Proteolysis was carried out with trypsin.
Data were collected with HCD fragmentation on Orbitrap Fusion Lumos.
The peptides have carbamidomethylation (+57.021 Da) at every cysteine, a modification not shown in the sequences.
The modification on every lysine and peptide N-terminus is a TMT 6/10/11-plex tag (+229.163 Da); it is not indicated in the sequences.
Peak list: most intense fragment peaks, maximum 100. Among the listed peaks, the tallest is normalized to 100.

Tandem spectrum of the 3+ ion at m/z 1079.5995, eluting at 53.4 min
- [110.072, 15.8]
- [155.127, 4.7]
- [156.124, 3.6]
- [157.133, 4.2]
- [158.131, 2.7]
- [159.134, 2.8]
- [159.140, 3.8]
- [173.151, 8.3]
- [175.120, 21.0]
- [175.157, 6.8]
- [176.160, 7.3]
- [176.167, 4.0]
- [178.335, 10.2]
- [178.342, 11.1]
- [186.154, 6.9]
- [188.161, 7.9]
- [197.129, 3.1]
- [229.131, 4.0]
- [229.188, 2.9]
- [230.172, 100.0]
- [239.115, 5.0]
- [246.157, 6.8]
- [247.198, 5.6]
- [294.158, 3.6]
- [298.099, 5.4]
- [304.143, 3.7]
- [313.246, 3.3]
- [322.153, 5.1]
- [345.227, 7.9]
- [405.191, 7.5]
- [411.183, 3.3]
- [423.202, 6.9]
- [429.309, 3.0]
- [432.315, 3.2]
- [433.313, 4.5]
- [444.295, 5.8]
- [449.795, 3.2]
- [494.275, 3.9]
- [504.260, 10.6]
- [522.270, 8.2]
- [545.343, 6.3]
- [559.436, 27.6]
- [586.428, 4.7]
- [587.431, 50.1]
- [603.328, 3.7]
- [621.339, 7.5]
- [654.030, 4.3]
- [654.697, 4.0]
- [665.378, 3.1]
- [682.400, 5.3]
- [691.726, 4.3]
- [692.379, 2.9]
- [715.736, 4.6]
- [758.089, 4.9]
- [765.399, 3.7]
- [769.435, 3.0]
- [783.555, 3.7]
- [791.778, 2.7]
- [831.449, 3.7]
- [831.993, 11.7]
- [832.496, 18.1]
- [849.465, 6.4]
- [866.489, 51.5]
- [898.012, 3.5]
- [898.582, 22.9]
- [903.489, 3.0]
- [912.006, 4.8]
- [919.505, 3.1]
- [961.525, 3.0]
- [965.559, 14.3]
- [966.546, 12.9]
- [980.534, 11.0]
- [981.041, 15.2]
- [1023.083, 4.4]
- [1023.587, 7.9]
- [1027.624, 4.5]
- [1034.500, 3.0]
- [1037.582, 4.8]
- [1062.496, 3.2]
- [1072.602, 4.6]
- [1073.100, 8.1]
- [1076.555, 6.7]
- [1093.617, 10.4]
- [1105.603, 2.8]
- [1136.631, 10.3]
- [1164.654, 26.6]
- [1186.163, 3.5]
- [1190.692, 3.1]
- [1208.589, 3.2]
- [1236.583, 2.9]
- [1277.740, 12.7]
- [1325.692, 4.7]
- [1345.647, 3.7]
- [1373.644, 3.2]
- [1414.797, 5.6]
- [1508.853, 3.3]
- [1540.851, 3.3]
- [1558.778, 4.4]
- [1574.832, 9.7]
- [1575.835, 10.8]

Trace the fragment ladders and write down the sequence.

The uncharged mass of the precursor at m/z 1079.5995 (3+) is 3235.777 Da.

y ladder, read from the C-terminal end, beginning with water plus a proton (19.018):
y1 175.120: +156.102 = R
y2 246.157: +71.037 = A
y3 345.227: +99.070 = V
y4 444.295: +99.068 = V
y5 545.343: +101.048 = T
y6 682.400: +137.057 = H
y7 769.435: +87.035 = S
y8 866.489: +97.054 = P
y9 965.559: +99.070 = V
y10 1093.617: +128.058 = Q
y11 1164.654: +71.037 = A
y12 1277.740: +113.086 = L/I
y13 1414.797: +137.057 = H
y14 1574.832: +160.035 = C(+57.02)
End of the y ladder to MH+: 1661.95 = an unresolved gap

b ladder as read from the N-terminus, with a proton (1.007) as the base:
b1 587.431: +586.424 = K(+229.16) with the terminal +229.16
b3 783.555: +196.124 = a gap (could be P + V, in either order)
b4 898.582: +115.027 = D
b5 1027.624: +129.042 = E
b6 1190.692: +163.068 = Y

b 1190.692 plus y 1574.832 differs from the neutral mass plus two protons by 472.27 = a gap (could be D + K(+229.16), in either order)

Sequence with mass gaps: K{196.124}DEY{472.27}CHLAQVPSHTVVAR. Read L as L or I.

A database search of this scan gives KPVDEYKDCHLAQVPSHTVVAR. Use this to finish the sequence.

Gap 196.124 -> PV (196.121)
Gap 472.27 -> K[TMT6plex]D (472.285)
Whole peptide: calculated 3235.774 Da, measured 3235.777.

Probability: 99%
Explained peaks:
ion	m/z
y1	175.12
y2	246.16
y3	345.23
y4	444.30
y5	545.34
y6	682.40
y7	769.44
y8	866.49
y9	965.56
y10	1093.62
y11	1164.65
y12	1277.74
y13	1414.80
y14	1574.83
y17++	1105.60
y21++	1325.69
b1	587.43
b3	783.56
b4	898.58
b4++	449.80
b5	1027.62
b6	1190.69
b8++	831.99
b9++	912.01
b10++	980.53
b12++	1072.60
b13++	1136.63
b14++	1186.16
y2-NH3	229.13
y6-NH3	665.38
y8-NH3	849.47
b9-NH3++	903.49
a1	559.44
int PV	197.13
int HT	239.12
int CH	298.10
int PSH-H2O	304.14
int PSH	322.15
int CHL	411.18
int PSHT	423.20
int PSHTV	522.27
int PSHTVV	621.34
int DEYK	765.40
int PVDEYK	961.53
immonium H	110.07
cleaved tag	230.17
b8++ isotope	832.50
b10++ isotope	981.04
b12++ isotope	1073.10
y14 isotope	1575.84